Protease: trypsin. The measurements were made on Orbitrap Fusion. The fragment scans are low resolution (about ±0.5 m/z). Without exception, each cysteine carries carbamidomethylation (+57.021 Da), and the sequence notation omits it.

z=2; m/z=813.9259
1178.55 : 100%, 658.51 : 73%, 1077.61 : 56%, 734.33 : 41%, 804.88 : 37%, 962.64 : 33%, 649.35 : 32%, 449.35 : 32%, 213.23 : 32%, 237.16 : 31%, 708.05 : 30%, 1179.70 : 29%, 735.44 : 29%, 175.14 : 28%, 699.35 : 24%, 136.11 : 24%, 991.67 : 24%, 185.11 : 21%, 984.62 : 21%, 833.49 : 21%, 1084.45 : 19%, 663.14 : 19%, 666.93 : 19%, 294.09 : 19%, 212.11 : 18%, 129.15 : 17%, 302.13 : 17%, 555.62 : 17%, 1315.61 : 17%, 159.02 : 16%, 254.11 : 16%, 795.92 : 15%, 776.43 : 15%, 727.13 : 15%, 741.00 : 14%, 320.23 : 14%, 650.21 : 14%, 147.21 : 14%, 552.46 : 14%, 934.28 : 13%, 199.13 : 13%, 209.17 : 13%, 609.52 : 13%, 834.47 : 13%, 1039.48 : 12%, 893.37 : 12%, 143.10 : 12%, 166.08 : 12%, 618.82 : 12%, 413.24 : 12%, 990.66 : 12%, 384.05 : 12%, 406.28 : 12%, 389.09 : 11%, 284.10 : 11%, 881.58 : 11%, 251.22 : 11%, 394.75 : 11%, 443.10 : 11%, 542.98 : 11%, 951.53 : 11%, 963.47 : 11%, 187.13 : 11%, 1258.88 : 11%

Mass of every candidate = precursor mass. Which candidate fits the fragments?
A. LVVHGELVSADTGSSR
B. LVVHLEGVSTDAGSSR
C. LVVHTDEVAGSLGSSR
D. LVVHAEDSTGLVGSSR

LVVHTDEVAGSLGSSR, option C. Totals of matched b and y ions: 10 for A, 10 for B, 15 for C and 13 for D.

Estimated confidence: very strong
Matched peaks:
175.14 y1+
185.11 a2+
213.23 b2+
406.28 y4+
449.35 b4+
649.35 y13-H2O++
658.51 y13++
708.05 y14++
734.33 y8+
776.43 b7-H2O+
804.88 precursor-H2O++
833.49 y9+
834.47 y9+ M+1
893.37 b8+
962.64 y10+
963.47 y10+ M+1
1077.61 y11+
1178.55 y12+
1179.70 y12+ M+1
1315.61 y13+